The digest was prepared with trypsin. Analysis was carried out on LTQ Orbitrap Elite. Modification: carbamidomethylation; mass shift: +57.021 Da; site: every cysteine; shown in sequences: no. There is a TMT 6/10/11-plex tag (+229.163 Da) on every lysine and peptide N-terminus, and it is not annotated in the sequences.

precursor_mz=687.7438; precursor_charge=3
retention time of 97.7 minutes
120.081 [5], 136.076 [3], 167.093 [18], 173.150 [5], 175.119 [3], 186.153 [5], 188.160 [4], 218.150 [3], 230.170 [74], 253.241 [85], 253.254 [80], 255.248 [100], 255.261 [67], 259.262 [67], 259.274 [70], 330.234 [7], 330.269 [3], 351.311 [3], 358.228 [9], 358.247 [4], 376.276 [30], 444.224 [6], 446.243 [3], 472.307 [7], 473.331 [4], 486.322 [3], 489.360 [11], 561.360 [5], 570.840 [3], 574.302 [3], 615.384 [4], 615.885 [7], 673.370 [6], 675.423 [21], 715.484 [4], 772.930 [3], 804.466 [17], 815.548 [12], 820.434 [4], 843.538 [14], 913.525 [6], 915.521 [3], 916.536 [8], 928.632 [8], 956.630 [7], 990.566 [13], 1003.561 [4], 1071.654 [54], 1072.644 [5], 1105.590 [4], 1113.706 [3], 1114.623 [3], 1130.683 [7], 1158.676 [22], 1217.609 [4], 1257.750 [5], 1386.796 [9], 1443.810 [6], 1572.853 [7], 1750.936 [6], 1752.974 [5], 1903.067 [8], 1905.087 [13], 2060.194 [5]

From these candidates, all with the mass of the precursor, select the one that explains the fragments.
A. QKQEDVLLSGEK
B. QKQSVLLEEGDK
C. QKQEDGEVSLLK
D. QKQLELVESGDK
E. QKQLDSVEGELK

E: QKQLDSVEGELK. Totals of matched b and y ions: 5 for A, 5 for B, 7 for C, 7 for D and 17 for E.

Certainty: 99%
Peak annotations: 230.170 = cleaved tag, 330.234 = a1, 358.228 = b1, 358.247 = b2^2, 376.276 = y1, 489.360 = y2, 570.840 = b6-18^2, 675.423 = y4, 715.484 = b2, 804.466 = y5, 815.548 = a3, 843.538 = b3, 928.632 = a4, 956.630 = b4, 990.566 = y7, 1071.654 = b5, 1105.590 = y8, 1158.676 = b6, 1257.750 = b7, 1386.796 = b8, 1443.810 = b9, 1572.853 = b10